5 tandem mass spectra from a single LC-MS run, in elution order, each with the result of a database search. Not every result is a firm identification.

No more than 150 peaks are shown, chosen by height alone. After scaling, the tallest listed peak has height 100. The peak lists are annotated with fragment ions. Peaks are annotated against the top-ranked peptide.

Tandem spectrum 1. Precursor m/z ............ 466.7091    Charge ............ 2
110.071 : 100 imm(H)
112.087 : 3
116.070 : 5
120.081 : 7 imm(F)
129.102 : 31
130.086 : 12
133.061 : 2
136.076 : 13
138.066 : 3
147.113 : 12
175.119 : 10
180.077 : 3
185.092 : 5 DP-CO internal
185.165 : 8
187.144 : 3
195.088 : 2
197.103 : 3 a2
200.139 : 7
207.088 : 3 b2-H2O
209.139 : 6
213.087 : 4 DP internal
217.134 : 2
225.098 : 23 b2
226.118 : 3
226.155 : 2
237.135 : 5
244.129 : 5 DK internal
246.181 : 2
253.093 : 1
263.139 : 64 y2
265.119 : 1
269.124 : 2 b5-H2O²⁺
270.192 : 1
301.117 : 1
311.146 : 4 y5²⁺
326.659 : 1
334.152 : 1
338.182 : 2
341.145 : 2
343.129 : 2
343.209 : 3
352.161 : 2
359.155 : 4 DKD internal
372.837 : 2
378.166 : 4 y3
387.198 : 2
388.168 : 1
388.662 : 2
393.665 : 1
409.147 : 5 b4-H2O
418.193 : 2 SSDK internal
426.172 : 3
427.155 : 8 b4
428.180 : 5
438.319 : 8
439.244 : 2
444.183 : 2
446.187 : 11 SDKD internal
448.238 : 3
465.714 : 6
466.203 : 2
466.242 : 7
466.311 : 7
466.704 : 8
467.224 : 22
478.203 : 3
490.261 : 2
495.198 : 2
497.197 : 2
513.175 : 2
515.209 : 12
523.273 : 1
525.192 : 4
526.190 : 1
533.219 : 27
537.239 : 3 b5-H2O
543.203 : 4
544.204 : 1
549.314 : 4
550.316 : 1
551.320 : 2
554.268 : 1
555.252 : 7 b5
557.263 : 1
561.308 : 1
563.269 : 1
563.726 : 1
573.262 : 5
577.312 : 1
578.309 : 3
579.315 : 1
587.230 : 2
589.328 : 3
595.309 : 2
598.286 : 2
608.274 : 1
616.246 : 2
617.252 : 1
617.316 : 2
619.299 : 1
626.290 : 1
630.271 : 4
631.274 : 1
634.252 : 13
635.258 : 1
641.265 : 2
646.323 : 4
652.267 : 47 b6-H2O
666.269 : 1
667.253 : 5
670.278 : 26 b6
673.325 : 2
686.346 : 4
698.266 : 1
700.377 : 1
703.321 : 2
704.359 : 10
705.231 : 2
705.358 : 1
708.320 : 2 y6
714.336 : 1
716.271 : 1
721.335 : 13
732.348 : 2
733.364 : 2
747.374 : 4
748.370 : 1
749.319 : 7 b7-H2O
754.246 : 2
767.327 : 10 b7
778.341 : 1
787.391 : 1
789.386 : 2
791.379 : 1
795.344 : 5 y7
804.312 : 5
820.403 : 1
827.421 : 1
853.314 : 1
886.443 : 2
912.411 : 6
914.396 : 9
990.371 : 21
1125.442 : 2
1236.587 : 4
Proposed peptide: HSSDKDPF
Probability correct: 0.99
Also possible: n/a
Cleavages seen: 7 of 7 | Cleavage: one end was not made by the enzyme

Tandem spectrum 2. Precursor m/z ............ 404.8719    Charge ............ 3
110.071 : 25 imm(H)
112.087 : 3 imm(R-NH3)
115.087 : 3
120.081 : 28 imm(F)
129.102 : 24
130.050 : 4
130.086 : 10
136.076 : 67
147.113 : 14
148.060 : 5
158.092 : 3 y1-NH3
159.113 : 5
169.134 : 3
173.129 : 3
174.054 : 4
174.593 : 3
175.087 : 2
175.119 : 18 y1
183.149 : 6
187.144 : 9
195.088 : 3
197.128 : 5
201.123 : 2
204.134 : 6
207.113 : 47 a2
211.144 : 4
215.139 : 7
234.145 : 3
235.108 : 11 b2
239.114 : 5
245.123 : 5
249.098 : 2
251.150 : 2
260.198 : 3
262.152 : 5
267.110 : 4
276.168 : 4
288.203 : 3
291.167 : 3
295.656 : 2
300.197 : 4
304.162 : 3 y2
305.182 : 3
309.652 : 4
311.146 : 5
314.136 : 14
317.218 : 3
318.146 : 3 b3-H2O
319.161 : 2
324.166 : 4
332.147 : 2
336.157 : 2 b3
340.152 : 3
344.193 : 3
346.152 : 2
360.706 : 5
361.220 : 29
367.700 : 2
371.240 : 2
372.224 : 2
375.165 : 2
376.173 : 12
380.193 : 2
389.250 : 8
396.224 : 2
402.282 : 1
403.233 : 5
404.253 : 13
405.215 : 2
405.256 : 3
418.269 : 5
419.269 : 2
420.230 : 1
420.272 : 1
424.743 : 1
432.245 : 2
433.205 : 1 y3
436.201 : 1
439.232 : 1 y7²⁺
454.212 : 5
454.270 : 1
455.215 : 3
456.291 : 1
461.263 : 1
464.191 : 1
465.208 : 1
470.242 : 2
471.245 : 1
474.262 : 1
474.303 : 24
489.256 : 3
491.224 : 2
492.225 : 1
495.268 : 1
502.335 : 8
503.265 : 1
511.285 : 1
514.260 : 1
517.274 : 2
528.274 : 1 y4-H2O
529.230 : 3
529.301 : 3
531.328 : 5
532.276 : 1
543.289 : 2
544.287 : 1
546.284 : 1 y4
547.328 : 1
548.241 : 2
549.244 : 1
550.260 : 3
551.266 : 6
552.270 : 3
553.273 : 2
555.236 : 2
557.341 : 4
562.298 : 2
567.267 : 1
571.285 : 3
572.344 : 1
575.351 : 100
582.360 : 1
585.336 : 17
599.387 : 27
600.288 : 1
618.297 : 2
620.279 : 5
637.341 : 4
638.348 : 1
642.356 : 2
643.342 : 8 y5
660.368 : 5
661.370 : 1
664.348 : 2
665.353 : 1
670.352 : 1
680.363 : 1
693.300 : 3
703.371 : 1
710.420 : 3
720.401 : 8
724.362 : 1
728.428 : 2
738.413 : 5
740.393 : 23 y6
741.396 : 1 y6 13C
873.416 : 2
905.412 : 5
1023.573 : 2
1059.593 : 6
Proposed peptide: FSTHPPIEER
Probability correct: 0.75
Also possible: n/a

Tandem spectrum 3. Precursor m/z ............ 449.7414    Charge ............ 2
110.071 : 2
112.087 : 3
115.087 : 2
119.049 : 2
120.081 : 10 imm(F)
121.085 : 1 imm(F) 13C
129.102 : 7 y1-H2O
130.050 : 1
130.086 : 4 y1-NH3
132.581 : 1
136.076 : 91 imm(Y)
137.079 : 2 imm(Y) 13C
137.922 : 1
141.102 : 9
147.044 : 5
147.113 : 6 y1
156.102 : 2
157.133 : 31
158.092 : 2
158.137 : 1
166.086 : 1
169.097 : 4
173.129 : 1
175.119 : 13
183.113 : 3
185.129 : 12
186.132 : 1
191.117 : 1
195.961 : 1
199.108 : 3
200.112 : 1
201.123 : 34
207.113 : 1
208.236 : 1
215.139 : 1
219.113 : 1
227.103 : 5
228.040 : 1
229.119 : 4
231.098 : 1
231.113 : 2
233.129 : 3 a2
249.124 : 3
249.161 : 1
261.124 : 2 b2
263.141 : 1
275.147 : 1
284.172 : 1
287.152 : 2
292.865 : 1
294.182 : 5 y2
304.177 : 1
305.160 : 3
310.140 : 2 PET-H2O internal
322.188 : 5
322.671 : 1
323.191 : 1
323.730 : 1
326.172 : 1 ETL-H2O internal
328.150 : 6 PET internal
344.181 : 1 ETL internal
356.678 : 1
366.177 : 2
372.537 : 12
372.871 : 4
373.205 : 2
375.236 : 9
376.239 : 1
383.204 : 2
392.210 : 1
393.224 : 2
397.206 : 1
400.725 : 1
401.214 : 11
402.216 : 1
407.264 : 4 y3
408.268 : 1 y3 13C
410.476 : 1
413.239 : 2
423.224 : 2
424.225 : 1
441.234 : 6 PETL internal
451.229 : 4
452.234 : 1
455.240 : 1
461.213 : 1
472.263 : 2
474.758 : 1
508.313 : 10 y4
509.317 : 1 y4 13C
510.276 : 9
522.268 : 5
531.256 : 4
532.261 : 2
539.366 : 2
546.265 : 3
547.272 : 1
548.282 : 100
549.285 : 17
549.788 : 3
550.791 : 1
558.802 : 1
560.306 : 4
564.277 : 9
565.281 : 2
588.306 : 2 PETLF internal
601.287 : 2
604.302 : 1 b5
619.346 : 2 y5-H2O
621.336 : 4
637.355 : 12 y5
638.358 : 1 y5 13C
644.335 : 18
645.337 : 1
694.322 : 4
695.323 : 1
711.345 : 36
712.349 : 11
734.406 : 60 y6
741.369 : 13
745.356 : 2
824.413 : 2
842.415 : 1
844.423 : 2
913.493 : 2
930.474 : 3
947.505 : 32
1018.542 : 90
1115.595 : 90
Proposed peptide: YPETLFK picked at isotope +1
Probability correct: 0.99
Also possible: n/a
Cleavages seen: 6 of 6

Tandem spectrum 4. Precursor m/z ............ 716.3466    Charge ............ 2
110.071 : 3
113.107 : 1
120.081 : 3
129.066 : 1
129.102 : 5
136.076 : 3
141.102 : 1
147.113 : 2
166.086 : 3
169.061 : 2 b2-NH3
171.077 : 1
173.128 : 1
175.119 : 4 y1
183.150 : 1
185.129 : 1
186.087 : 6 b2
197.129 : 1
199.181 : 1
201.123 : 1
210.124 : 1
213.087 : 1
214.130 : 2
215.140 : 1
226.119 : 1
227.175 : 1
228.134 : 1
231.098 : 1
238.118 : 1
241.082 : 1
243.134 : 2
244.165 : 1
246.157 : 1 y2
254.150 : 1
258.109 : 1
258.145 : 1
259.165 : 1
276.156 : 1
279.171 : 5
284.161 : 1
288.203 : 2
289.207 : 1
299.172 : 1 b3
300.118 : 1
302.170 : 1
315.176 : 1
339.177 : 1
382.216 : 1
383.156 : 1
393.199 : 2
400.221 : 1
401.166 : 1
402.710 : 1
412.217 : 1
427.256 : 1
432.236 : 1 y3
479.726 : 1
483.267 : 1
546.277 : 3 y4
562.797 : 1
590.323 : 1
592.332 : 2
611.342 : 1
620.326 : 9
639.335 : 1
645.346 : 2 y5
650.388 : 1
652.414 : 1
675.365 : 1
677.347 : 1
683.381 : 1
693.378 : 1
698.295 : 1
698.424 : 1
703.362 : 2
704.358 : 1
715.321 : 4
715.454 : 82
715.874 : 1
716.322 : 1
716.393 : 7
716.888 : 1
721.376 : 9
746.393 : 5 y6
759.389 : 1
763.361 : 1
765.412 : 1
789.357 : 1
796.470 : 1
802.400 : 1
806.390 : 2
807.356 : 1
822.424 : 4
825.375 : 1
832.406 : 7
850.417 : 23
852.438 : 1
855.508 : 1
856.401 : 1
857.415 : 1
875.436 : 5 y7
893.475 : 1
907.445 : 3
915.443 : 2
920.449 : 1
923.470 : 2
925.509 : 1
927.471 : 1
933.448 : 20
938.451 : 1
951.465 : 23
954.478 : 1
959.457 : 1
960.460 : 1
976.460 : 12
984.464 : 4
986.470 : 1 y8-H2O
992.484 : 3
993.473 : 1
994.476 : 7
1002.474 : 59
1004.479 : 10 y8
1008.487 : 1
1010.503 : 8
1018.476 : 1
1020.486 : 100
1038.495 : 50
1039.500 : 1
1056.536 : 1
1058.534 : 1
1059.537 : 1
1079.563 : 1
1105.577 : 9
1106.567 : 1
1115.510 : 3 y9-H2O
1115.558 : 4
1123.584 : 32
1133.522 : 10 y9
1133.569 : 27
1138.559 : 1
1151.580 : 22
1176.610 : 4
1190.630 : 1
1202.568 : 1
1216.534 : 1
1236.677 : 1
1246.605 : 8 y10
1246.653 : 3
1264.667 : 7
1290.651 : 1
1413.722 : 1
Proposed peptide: GQLEEETVNWAR
Probability correct: 0.90
Also possible: n/a
Cleavages seen: 10 of 11 | Cleavage: one end was not made by the enzyme

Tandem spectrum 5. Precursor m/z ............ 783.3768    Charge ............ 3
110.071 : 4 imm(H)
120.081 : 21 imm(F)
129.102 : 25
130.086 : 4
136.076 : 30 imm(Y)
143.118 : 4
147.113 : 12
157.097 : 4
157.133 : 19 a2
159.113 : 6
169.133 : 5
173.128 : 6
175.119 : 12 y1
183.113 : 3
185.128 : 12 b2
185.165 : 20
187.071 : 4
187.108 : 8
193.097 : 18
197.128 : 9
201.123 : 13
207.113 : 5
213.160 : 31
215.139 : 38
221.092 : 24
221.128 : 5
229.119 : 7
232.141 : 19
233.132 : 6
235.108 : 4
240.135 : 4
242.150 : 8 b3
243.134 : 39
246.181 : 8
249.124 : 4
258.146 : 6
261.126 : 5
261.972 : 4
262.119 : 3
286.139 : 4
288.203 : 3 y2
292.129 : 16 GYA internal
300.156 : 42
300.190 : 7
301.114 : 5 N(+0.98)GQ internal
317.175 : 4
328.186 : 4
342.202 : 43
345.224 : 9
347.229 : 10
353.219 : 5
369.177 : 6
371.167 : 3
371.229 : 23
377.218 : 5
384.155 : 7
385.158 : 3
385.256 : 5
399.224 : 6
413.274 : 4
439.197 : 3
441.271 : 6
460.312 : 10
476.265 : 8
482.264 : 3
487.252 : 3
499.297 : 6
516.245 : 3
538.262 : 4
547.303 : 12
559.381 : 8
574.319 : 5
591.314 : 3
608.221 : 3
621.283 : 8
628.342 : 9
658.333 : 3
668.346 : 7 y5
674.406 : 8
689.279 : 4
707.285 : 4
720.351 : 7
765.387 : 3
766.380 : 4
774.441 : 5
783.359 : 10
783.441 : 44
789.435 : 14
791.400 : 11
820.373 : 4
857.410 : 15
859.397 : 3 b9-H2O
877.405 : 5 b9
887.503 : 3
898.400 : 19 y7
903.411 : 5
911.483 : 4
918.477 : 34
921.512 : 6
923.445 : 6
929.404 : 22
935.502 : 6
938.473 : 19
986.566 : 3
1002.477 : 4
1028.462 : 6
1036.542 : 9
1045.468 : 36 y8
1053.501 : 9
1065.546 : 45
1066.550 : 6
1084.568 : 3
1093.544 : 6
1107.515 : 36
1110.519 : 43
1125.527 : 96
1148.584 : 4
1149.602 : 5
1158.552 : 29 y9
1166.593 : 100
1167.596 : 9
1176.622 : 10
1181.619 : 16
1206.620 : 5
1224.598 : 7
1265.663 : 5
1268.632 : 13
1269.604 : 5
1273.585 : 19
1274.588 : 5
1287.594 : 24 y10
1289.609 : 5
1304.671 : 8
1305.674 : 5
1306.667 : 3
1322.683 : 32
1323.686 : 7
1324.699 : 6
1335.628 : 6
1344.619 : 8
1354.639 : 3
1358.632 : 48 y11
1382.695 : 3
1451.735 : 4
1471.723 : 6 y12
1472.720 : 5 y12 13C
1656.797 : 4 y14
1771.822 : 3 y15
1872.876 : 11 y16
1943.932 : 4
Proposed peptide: ALGYATN(+0.98)GQIAELFDDNEHIR
Probability correct: 0.80
Also possible: n/a

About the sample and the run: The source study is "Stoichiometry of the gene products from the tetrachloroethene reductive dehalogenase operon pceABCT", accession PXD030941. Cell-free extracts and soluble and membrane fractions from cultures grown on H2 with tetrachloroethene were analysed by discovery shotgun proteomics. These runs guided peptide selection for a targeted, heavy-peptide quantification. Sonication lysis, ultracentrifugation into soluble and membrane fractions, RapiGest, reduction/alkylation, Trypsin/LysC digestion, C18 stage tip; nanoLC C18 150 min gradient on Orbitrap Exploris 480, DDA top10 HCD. The proteins had been digested by trypsin. Source instrument: Orbitrap Exploris 480.